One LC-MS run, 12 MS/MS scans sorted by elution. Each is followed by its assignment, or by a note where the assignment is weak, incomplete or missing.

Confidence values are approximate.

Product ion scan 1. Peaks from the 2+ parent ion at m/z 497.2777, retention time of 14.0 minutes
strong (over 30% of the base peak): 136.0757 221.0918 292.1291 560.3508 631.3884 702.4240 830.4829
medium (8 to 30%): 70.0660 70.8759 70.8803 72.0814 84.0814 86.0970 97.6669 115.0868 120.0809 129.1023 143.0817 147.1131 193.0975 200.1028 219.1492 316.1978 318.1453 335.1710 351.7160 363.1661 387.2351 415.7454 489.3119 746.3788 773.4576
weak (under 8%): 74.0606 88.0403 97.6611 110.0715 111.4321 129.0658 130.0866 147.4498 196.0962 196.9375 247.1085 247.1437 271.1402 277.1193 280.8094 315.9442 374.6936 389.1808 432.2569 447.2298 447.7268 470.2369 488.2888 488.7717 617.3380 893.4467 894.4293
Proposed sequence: YGAAAASRVK [0.98]
Formula: C43H72N14O13 | Theoretical neutral mass: 992.5403 Da | Error: +0.5 ppm | Intensity explained: 74% | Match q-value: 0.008
Annotation: {"Imm-V": 72.0814, "Imm-K-NH3": 84.0814, "internal AA-CO": 115.0868, "internal GA": 129.0658, "y1-H2O": 129.1023, "y1-NH3": 130.0866, "Imm-Y": 136.0757, "internal AA": 143.0817, "y1": 147.1131, "a2": 193.0975, "internal GAA": 200.1028, "b2": 221.0918, "internal GAAA": 271.1402, "b3": 292.1291, "y6++": 316.1978, "a4": 335.1710, "y7++": 351.7160, "b4": 363.1661, "b8++": 374.6936, "y8++": 387.2351, "y9++": 415.7454, "y4": 489.3119, "y5": 560.3508, "y6": 631.3884, "y7": 702.4240, "y8": 773.4576, "y9": 830.4829}

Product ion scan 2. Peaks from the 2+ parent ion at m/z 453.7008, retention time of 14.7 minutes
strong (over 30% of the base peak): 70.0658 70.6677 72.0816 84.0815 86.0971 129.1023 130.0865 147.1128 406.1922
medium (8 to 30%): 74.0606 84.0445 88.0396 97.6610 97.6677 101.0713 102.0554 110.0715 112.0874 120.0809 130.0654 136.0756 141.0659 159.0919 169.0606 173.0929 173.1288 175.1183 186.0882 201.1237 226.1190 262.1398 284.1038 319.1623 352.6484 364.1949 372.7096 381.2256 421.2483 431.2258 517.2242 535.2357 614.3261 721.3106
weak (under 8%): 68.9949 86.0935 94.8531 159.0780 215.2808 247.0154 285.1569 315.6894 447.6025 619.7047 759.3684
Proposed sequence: ANWESGDK [0.98]
Formula: C38H55N11O15 | Theoretical neutral mass: 905.3879 Da | Error: -1.0 ppm | Intensity explained: 47% | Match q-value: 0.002
Annotation: {"Imm-E-H2O": 84.0445, "Imm-K-NH3": 84.0815, "Imm-D": 88.0396, "Imm-E": 102.0554, "y1-H2O": 129.1023, "y1-NH3": 130.0865, "y1": 147.1128, "Imm-W": 159.0919, "b2-NH3": 169.0606, "b2": 186.0882, "y2": 262.1398, "y3": 319.1623, "y6-NH3++": 352.6484, "y4": 406.1922, "y5-H2O": 517.2242, "y5": 535.2357, "y6": 721.3106}

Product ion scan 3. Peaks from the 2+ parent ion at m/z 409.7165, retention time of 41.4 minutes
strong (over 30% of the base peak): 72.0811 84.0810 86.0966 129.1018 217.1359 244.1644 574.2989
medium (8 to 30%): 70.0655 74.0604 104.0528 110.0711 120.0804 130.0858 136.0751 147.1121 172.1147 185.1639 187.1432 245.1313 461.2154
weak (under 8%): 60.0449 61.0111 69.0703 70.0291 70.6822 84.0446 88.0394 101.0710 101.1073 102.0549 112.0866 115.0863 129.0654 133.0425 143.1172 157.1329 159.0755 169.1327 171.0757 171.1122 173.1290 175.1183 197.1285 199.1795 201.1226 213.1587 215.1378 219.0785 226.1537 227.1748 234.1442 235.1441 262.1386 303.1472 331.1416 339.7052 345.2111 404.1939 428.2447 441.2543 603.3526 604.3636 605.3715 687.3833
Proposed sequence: MIIGC(cam)PK [0.95]
Formula: C35H63N9O9S2 | Theoretical neutral mass: 817.4190 Da | Error: -0.7 ppm | Intensity explained: 65% | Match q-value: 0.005
Annotation: {"Imm-P": 70.0655, "Imm-K-NH3": 84.0810, "Imm-L/I": 86.0966, "Imm-K": 101.1073, "Imm-M": 104.0528, "y1-H2O": 129.1018, "y1-NH3": 130.0858, "Imm-C(cam)": 133.0425, "internal IG-CO": 143.1172, "y1": 147.1121, "internal IG": 171.1122, "internal II-CO": 199.1795, "a2": 217.1359, "y2-H2O": 226.1537, "internal II": 227.1748, "y2": 244.1644, "b2": 245.1313, "internal IGC(cam)": 331.1416, "y3": 404.1939, "y4": 461.2154, "y5": 574.2989, "y6": 687.3833}

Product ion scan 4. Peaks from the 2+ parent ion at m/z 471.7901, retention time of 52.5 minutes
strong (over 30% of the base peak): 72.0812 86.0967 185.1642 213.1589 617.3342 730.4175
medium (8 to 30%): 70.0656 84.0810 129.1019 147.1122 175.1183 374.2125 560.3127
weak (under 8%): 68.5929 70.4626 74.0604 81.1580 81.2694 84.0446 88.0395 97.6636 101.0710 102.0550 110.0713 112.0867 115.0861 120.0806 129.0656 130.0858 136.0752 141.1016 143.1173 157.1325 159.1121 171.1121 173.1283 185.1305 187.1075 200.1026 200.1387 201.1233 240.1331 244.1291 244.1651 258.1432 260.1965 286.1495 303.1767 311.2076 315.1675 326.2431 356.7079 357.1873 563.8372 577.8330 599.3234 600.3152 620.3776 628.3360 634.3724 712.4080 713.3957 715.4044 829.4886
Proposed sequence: no reliable match

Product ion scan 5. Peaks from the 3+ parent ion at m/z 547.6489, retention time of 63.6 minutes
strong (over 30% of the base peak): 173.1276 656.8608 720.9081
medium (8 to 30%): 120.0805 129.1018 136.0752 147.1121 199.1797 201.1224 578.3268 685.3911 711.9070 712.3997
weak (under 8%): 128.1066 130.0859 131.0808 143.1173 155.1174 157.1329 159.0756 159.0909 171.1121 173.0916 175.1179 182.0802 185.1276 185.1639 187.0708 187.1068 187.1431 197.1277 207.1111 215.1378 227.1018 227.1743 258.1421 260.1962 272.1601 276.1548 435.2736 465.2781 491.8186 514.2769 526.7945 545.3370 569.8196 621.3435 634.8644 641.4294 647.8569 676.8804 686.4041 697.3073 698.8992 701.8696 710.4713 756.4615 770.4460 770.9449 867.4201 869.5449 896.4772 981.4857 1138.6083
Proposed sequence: TVATLPERLDRIEK [0.99]
Formula: C71H125N21O23 | Theoretical neutral mass: 1639.9257 Da | Error: -0.5 ppm | Intensity explained: 64% | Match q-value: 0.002
Annotation: {"y1-H2O": 129.1018, "y1-NH3": 130.0859, "internal VA-CO": 143.1173, "y1": 147.1121, "internal VA": 171.1121, "internal AT": 173.0916, "a2": 173.1276, "internal TL-CO": 187.1431, "internal TL-H2O": 197.1277, "b2": 201.1224, "internal TL": 215.1378, "internal PE": 227.1018, "y2-H2O": 258.1421, "b3": 272.1601, "y2": 276.1548, "y7++": 465.2781, "y4": 545.3370, "y9-NH3++": 569.8196, "y9++": 578.3268, "y10++": 634.8644, "y11-NH3++": 676.8804, "y11++": 685.3911, "y12-H2O++": 711.9070, "y12++": 720.9081, "y13++": 770.4460, "y13++ isotope": 770.9449, "y9-NH3": 1138.6083}

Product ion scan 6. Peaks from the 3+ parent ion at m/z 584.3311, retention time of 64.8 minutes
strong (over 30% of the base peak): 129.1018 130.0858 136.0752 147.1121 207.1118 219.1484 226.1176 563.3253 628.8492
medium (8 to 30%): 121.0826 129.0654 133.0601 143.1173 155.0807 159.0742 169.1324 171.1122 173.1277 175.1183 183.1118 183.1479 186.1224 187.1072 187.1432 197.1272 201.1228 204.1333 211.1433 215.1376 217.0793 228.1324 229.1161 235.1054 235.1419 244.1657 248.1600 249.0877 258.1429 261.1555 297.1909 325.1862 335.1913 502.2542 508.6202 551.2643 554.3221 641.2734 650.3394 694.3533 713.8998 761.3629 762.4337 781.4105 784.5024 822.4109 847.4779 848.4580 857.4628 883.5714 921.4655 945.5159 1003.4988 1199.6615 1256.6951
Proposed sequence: GAVPGAVNSDVVVRPSVK [0.90]
Formula: C76H131N23O24 | Theoretical neutral mass: 1749.9737 Da | Error: -1.3 ppm | Intensity explained: 29% | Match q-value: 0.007
Annotation: {"b2": 129.0654, "y1-H2O": 129.1018, "y1-NH3": 130.0858, "y1": 147.1121, "b3": 228.1324, "a4": 297.1909, "b4": 325.1862, "y15+++": 508.6202, "y14++": 713.8998, "y15++": 762.4337, "y7": 784.5024, "y17++": 847.4779, "y8": 883.5714, "y11": 1199.6615}

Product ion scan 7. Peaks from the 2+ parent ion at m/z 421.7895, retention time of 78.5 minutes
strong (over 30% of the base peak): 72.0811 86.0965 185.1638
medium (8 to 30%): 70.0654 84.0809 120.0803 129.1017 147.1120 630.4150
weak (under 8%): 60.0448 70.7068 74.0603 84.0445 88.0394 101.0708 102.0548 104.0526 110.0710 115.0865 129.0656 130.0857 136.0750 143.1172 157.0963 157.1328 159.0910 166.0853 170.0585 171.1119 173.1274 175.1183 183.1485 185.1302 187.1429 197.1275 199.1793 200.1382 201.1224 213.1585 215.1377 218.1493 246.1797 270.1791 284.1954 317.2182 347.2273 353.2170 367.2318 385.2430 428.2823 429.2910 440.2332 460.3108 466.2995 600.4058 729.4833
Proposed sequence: LVGLITVK [0.95]
Formula: C40H75N9O10 | Theoretical neutral mass: 841.5637 Da | Error: +0.9 ppm | Intensity explained: 75% | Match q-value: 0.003
Annotation: {"Imm-V": 72.0811, "Imm-T": 74.0603, "Imm-K-NH3": 84.0809, "Imm-L/I": 86.0965, "y1-H2O": 129.1017, "y1-NH3": 130.0857, "internal GL-CO": 143.1172, "y1": 147.1120, "internal VG": 157.0963, "internal GL": 171.1119, "internal TV-CO": 173.1274, "a2": 185.1638, "internal IT-CO": 187.1429, "internal IT-H2O": 197.1275, "internal TV": 201.1224, "b2": 213.1585, "internal IT": 215.1377, "y2": 246.1797, "b3": 270.1791, "internal GLI": 284.1954, "y3": 347.2273, "internal GLIT": 385.2430, "y4": 460.3108, "y6": 630.4150, "y7": 729.4833}

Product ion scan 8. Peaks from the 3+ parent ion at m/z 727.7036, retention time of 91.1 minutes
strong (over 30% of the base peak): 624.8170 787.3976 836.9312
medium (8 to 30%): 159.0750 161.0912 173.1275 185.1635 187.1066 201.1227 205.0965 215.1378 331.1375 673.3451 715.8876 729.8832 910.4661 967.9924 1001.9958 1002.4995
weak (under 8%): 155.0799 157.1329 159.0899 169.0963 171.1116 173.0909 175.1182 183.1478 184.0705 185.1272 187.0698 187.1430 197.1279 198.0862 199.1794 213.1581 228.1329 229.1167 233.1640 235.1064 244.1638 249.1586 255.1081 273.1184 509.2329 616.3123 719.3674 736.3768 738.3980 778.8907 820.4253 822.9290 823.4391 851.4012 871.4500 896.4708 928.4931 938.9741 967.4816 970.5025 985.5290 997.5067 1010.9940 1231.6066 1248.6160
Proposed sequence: RAYVTLREGSDPIDVFGGSAA [0.90]
Formula: C95H149N27O32 | Theoretical neutral mass: 2180.0862 Da | Error: +1.3 ppm | Intensity explained: 65% | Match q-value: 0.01
Annotation: {"internal SA": 159.0750, "y2": 161.0912, "internal VT-CO": 173.1275, "internal EG": 187.0698, "internal TL-CO": 187.1430, "internal TL-H2O": 197.1279, "internal VT": 201.1227, "internal FG": 205.0965, "internal TL": 215.1378, "internal ID": 229.1167, "internal AY": 235.1064, "internal GGSA": 273.1184, "y6": 509.2329, "b11++": 624.8170, "b12++": 673.3451, "b13++": 729.8832, "b14-NH3++": 778.8907, "b14++": 787.3976, "b15++": 836.9312, "b16++": 910.4661, "b17++": 938.9741, "b18++": 967.4816, "b19-H2O++": 1001.9958, "b19-H2O++ isotope": 1002.4995, "b19++": 1010.9940, "b11-NH3": 1231.6066, "b11": 1248.6160}

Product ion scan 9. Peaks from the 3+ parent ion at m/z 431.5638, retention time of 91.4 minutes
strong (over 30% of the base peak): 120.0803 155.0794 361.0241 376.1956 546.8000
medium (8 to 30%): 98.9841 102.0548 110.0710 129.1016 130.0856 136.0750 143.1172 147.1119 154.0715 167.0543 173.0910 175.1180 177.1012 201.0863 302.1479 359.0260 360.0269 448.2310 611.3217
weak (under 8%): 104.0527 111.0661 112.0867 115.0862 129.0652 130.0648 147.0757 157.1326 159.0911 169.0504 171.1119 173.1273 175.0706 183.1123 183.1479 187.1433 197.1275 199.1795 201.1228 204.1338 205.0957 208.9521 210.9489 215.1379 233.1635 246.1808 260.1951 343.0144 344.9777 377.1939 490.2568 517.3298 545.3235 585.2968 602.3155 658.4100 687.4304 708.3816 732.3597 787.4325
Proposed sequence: AELDRFIAAMR [0.98]
Formula: C56H93N17O16S | Theoretical neutral mass: 1291.6707 Da | Error: -0.9 ppm | Intensity explained: 25% | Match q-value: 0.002
Annotation: {"Imm-E": 102.0548, "Imm-M": 104.0527, "Imm-R-NH3": 112.0867, "Imm-F": 120.0803, "a2": 173.0910, "y1": 175.1180, "b2": 201.0863, "y3": 377.1939, "y4": 448.2310, "y8++": 490.2568, "y9++": 546.8000, "b5": 585.2968, "y10-H2O++": 602.3155, "y10++": 611.3217, "y6": 708.3816, "b6": 732.3597}

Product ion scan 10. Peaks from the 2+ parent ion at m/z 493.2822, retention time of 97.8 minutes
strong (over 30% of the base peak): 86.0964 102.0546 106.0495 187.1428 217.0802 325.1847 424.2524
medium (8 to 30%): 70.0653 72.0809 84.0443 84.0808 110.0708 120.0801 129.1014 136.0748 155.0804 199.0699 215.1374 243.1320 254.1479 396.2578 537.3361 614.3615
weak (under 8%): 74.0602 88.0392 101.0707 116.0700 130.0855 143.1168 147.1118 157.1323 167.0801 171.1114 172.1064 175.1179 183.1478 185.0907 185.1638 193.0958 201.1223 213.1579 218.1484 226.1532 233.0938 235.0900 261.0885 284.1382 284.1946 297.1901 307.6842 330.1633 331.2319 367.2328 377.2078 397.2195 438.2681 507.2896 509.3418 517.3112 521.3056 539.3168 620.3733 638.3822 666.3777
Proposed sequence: TLPGVAVLES [0.80]
Annotation: {"Imm-P": 70.0653, "Imm-V": 72.0809, "a1": 74.0602, "Imm-E-H2O": 84.0443, "Imm-L/I": 86.0964, "y1-H2O": 88.0392, "Imm-E": 102.0546, "y1": 106.0495, "internal VA-CO": 143.1168, "internal PG": 155.0804, "internal VA": 171.1114, "internal VL-CO": 185.1638, "a2": 187.1428, "internal VL": 213.1579, "b2": 215.1374, "y2-H2O": 217.0802, "y2": 235.0900, "internal LE": 243.1320, "internal PGV": 254.1479, "a3": 284.1946, "internal PGVA": 325.1847, "y3-H2O": 330.1633, "internal LPGV": 367.2328, "internal PGVAV": 424.2524, "b6-H2O": 521.3056, "internal PGVAVL": 537.3361, "b6": 539.3168, "b7-H2O": 620.3733, "b7": 638.3822}

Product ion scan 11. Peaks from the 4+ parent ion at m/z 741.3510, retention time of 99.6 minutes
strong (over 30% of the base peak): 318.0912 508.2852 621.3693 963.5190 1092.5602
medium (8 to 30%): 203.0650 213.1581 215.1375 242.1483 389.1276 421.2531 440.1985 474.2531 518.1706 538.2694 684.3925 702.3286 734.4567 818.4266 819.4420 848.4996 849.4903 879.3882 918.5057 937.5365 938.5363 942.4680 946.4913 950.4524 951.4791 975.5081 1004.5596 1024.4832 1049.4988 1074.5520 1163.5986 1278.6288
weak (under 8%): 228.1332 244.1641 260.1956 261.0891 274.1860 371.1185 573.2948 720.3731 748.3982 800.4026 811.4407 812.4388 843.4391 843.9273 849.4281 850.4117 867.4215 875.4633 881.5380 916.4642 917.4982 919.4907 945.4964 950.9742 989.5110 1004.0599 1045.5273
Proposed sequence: unidentified

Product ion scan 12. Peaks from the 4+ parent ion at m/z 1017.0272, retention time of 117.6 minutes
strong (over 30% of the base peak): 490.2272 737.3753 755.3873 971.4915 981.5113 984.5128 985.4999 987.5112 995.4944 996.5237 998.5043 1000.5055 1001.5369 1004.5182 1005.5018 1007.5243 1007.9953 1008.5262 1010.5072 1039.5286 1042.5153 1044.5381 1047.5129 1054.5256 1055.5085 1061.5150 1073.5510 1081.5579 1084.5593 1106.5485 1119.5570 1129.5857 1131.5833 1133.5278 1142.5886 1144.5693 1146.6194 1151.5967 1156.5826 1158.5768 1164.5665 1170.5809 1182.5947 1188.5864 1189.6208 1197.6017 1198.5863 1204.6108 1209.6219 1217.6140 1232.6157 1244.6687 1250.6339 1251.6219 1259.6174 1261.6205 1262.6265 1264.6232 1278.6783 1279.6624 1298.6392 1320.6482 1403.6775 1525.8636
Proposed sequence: none found

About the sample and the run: Recorded for this sample: organism: Homo sapiens; material: dental calculus (archaeological). The peptides come from proteins digested with trypsin. For these measurements the instrument was Q Exactive Plus and fragmentation was done by HCD.